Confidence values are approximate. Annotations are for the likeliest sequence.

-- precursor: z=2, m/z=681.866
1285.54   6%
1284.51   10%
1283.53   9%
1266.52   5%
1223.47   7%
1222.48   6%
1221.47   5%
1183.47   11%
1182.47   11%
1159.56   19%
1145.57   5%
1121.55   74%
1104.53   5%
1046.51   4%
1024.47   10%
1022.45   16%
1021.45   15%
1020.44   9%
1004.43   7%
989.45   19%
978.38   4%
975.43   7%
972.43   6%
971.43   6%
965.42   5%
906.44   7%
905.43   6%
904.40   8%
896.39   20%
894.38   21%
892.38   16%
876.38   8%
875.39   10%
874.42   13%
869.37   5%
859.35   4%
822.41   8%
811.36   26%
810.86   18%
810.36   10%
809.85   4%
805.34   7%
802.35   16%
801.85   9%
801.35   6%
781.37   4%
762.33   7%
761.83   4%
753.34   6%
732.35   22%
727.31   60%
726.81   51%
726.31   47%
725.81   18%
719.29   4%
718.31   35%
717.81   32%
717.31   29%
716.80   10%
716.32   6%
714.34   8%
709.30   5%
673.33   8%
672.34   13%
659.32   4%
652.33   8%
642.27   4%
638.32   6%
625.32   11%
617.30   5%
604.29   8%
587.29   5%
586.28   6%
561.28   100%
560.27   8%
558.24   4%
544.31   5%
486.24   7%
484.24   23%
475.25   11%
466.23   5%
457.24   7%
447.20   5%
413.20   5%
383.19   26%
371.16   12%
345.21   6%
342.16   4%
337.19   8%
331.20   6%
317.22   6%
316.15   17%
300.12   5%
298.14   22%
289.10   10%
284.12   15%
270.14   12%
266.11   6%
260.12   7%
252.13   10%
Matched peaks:
* 317.22 = y3 +VAK
* 652.33 = y6 +GYD
* 781.37 = y7 +E
* 896.39 = y8 +D
* 1121.55 = y10 +PK
* 561.28 = y10++
* 625.32 = y11++ +K
* 1046.51 = b9
* 1145.57 = b10 +V
* 1104.53 = y10-NH3
* 457.24 = b8-H2O++
Shortlist:
* LKPKDEGYDVAK - 0.99
Molecular formula: C61H99N15O20; Calculated mass: 1361.7191 Da; Share of listed intensity explained: 19%; Backbone bonds with an ion: 7 of 11
Likely co-fragmented peptide: TTGLDSDQGPTAAK/2 at m/z 681.33, with b3 260.12, y6 544.31, y10 989.45, y12 1159.56

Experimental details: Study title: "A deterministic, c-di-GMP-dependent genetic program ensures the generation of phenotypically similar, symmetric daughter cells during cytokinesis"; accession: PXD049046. The sample was sourced from Myxococcus xanthus. Experimental condition: material: cells; treatment: biotin 100 µM and cephalexin 35 µg/ml; time: 4 h; medium: 1% CTT liquid medium; extract: streptavidin enrichment of biotinylated proteins, on-bead tryptic digest. The digestion used trypsin. Instrument: Orbitrap Exploris 480; fragmentation: HCD.